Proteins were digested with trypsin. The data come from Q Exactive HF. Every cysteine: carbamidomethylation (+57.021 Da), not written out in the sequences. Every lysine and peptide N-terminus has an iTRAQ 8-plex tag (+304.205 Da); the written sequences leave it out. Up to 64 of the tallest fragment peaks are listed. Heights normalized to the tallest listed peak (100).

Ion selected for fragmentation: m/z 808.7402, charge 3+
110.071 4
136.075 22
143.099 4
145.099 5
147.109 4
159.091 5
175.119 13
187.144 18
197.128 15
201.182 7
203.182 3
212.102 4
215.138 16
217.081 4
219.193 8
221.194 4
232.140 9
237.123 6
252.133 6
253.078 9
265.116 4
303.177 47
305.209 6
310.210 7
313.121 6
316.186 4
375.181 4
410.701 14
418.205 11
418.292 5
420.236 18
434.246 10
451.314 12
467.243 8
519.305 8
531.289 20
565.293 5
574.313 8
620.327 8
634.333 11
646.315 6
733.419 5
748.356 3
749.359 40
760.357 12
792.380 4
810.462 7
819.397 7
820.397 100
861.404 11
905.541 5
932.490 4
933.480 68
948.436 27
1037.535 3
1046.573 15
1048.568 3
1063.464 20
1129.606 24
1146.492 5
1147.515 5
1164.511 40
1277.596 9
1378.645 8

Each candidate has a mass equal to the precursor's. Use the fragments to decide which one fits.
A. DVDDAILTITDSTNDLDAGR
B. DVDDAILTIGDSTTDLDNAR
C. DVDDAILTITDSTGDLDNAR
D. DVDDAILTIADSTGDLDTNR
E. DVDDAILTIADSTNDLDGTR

A fits best. Matched ions (b and y): 20 for A, 11 for B, 15 for C, 11 for D and 11 for E.

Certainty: firm, 99%
Fragment ions: 175.119: y1 +R; 232.140: y2 +G; 303.177: y3 +A; 418.205: y4 +D; 531.289: y5 +L; 646.315: y6 +D; 760.357: y7 +N; 861.404: y8 +T; 948.436: y9 +S; 1063.464: y10 +D; 1164.511: y11 +T; 1277.596: y12 +I; 1378.645: y13 +T; 420.236: b1 +D; 519.305: b2 +V; 634.333: b3 +D; 749.359: b4 +D; 820.397: b5 +A; 933.480: b6 +I; 1046.573: b7 +L; 1146.492: y11-H2O; 1129.606: b8-H2O; 187.144: int(LT-CO); 197.128: int(LT-H2O); 215.138: int(LT); 217.081: int(TD); 316.186: int(TIT)